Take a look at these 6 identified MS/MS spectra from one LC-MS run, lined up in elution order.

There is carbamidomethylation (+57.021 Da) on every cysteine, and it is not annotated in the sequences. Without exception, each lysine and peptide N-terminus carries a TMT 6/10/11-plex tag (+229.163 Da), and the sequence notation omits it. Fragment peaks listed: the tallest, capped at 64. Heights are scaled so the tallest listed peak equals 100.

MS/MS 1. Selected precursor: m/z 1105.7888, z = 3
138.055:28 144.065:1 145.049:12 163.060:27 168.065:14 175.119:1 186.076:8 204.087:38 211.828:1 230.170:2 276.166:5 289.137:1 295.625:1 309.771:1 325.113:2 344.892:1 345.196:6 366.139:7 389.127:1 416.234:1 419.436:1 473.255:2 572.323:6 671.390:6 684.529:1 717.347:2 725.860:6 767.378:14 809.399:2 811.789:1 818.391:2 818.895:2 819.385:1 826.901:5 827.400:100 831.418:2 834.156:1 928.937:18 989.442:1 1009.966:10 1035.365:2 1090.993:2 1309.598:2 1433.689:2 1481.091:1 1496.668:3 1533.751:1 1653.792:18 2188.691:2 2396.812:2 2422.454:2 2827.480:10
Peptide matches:
1) DAGVVCTN(HexNAc2Hex9)ETR: fairly confident, 90%
Formula: C125[13C]4H216N19[15N]O77S
Theoretical neutral mass: 3314.3426 Da
Explained intensity: 72%
Protein match: Galectin-3-binding protein (LGALS3BP, Q08380)
Residues: 118-128
Neutral mass: 3314.345 Da
Peak labels: y1 (175.12), y2 (276.17), b1 (345.20), b2 (416.23), b3 (473.26), b4 (572.32), b5 (671.39), b6 (831.42), ox HexNAc fragment (138.06), ox HexNAc fragment (144.07), ox HexNAc-2H2O (168.07), ox HexNAc-H2O (186.08), ox HexNAc (204.09), ox HexHexNAc (366.14), Y0(2+) (725.86), Y1(2+) (827.40), Y2(2+) (928.94), Y3(2+) (1009.97), Y4(2+) (1090.99), Y1 (1653.79), tag ion (230.17)

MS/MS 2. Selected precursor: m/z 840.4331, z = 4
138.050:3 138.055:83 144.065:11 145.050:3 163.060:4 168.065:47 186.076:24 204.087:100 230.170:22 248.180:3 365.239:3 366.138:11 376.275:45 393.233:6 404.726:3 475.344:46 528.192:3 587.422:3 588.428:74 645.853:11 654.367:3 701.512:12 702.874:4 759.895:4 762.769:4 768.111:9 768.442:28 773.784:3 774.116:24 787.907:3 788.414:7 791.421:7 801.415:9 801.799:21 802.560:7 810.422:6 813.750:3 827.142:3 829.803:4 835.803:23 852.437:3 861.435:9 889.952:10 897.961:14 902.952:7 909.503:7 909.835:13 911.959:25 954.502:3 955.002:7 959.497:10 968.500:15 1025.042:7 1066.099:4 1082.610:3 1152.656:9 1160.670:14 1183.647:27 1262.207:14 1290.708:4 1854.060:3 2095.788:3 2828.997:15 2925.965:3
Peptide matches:
1) YTGTRPSNLANNTILVK, glycosylated (about 1038 Da of glycan, composition uncertain): fairly confident, 90%
Neutral mass: 3357.703 Da
Peak labels: y1 (376.28), y2 (475.34), y3 (588.43), y4 (701.51), y5 (802.56), b1 (393.23), b5(2+) (404.73), b10 (1290.71), b10(2+) (645.85), b11(2+) (702.87), b12(2+) (759.90), b13(2+) (810.42), b5-17 (791.42), b13-18(2+) (801.42), a1 (365.24), ox HexNAc fragment (138.06), ox HexNAc fragment (144.07), ox HexNAc-2H2O (168.07), ox HexNAc-H2O (186.08), ox HexNAc (204.09), ox HexHexNAc (366.14), ox Hex2HexNAc (528.19), Y0(3+) (774.12), Y2(3+) (909.50), Y0(2+) (1160.67), Y1(2+) (1262.21), tag ion (230.17), Y2(3+) 13C (909.84)

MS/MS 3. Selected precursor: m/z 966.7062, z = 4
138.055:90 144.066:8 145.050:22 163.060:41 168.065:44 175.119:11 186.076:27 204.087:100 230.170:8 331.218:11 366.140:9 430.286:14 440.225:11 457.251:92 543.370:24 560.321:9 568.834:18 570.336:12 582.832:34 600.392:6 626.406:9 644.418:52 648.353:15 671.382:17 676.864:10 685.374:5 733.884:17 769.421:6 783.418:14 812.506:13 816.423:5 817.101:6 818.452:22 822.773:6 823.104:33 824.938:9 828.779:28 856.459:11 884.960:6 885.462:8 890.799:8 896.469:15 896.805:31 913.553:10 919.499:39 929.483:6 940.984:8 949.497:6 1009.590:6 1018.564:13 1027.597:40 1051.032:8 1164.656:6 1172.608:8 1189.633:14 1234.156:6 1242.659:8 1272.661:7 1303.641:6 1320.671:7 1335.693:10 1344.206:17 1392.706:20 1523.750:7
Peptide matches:
1) TVLTPATNHMGN(HexNAc2Hex6)VTFTIPANR picked at isotope +1: fairly confident, 90%
Formula: C158[13C]4H265N32[15N]O72S
Theoretical neutral mass: 3861.7915 Da
Explained intensity: 78%
Protein match: Complement C3 (C3, P01024)
Residues: 74-94
Neutral mass: 3862.796 Da (M+1 peak)
Peak labels: y1 (175.12), y4 (457.25), y5 (570.34), y6 (671.38), y7 (818.45), y8 (919.50), y9 (1018.56), y11 (1189.63), y12 (1320.67), b1 (331.22), b2 (430.29), b3 (543.37), b4 (644.42), b6 (812.51), b7 (913.55), b8 (1027.60), b9 (1164.66), b9(2+) (582.83), b10(2+) (648.35), b11(2+) (676.86), b12(2+) (733.88), b13(2+) (783.42), y4-17 (440.23), y11-17 (1172.61), y12-17 (1303.64), b4-18 (626.41), b8-18 (1009.59), b11-17 (1335.69), b14-18(2+) (824.94), ox HexNAc fragment (138.06), ox HexNAc fragment (144.07), ox HexNAc-2H2O (168.07), ox HexNAc-H2O (186.08), ox HexNAc (204.09), ox HexHexNAc (366.14), Y0(3+) (828.78), Y1(3+) (896.47), Y0(2+) (1242.66), Y1(2+) (1344.21), tag ion (230.17), Y1(3+) 13C (896.81)

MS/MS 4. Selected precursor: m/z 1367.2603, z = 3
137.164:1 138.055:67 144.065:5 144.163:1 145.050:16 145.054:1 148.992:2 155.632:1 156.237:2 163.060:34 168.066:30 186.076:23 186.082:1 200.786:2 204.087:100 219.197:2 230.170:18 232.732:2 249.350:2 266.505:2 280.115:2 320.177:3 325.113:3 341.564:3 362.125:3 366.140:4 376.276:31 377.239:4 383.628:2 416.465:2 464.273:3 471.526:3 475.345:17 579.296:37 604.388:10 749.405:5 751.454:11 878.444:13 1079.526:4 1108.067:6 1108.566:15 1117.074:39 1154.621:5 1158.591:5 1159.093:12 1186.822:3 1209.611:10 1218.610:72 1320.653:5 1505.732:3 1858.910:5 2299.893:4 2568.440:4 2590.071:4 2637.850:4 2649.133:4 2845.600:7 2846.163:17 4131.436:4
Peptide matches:
1) FSDGLESN(HexNAc2Hex9)SSTQFEVK picked at isotope +2: fairly confident, 90%
Formula: C162[13C]8H271N23[15N]2O89
Theoretical neutral mass: 4096.7657 Da
Explained intensity: 71%
Neutral mass: 4098.759 Da (M+2 peak)
Peak labels: y1 (376.28), y2 (475.35), y3 (604.39), y4 (751.45), y8 (1154.62), b1 (377.24), b2 (464.27), b3 (579.30), b5 (749.41), b6 (878.44), b8 (1079.53), ox HexNAc fragment (138.06), ox HexNAc fragment (144.07), ox HexNAc-2H2O (168.07), ox HexNAc-H2O (186.08), ox HexNAc (204.09), ox HexHexNAc (366.14), Y0(2+) (1117.07), Y1(2+) (1218.61), tag ion (230.17)

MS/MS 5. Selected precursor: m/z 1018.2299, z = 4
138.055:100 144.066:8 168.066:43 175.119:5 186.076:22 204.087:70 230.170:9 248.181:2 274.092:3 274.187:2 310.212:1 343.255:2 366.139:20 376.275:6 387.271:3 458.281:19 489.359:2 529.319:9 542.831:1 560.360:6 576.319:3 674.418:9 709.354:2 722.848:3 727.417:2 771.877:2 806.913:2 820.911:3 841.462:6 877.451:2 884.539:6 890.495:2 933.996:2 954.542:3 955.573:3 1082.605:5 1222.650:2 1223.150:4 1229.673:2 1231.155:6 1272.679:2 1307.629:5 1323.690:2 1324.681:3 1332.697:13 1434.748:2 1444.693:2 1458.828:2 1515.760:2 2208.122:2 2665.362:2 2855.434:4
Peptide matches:
1) LDAPTNLQFVNETDSTVLVR with an N-glycan of about 1607 Da, composition not settled, taking the precursor as the M+2 isotope peak: fairly confident, 90%
Neutral mass: 4068.890 Da
Peak labels: y1 (175.12), y2 (274.19), y3 (387.27), y6 (674.42), y8 (890.50), b1 (343.26), b2 (458.28), b3 (529.32), b5 (727.42), b6 (841.46), b7 (954.54), b8 (1082.61), b9 (1229.67), ox HexNAc fragment (138.06), ox HexNAc fragment (144.07), ox HexNAc-2H2O (168.07), ox HexNAc-H2O (186.08), ox HexNAc (204.09), ox HexHexNAc (366.14), Y0(2+) (1231.16), Y1(2+) (1332.70), tag ion (230.17)

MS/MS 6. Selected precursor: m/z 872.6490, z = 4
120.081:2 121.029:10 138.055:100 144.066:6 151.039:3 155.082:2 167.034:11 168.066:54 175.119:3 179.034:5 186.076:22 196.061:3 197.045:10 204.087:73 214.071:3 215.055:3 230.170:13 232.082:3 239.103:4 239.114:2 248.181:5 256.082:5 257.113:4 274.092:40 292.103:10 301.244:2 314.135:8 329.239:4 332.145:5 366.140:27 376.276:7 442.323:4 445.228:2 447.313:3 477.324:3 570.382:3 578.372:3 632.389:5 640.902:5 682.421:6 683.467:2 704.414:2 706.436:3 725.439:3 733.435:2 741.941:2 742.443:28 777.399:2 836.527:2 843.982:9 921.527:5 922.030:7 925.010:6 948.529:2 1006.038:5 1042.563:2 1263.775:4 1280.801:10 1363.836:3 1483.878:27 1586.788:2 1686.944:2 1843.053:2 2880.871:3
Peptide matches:
1) VLN(HexNAc4Hex5NeuAc2)FTTK picked at isotope +2: fairly confident, 90%
Formula: C138[13C]8H239N17[15N]2O76
Theoretical neutral mass: 3484.5630 Da
Explained intensity: 75%
Protein match: Complement component C6 (C6, P13671)
Residues: 322-328
Neutral mass: 3486.567 Da (M+2 peak)
Peak labels: y1 (376.28), y2 (477.32), y3 (578.37), y4 (725.44), b1 (329.24), b2 (442.32), a1 (301.24), ox HexNAc fragment (138.06), ox HexNAc fragment (144.07), ox HexNAc-2H2O (168.07), ox HexNAc-H2O (186.08), ox HexNAc (204.09), ox NeuAc-H2O (274.09), ox NeuAc (292.10), ox HexHexNAc (366.14), Y0(2+) (640.90), Y1(2+) (742.44), Y2(2+) (843.98), Y3(2+) (925.01), Y4(2+) (1006.04), Y0 (1280.80), Y1 (1483.88), Y2 (1686.94), immonium F (120.08), tag ion (230.17)

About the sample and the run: Sample origin: Homo sapiens. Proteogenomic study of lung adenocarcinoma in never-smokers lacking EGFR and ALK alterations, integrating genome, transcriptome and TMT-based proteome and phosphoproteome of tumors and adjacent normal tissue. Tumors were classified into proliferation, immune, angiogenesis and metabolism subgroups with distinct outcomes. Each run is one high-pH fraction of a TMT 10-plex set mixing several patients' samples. Recorded for this sample: material: lung tissue; clinical group: never-smoker lung adenocarcinoma without EGFR or ALK alteration; extract: tryptic peptides, high-pH reversed-phase fraction, global proteome; fraction: 7. Protease: trypsin. Acquisition details: instrument Q Exactive, fragmentation HCD.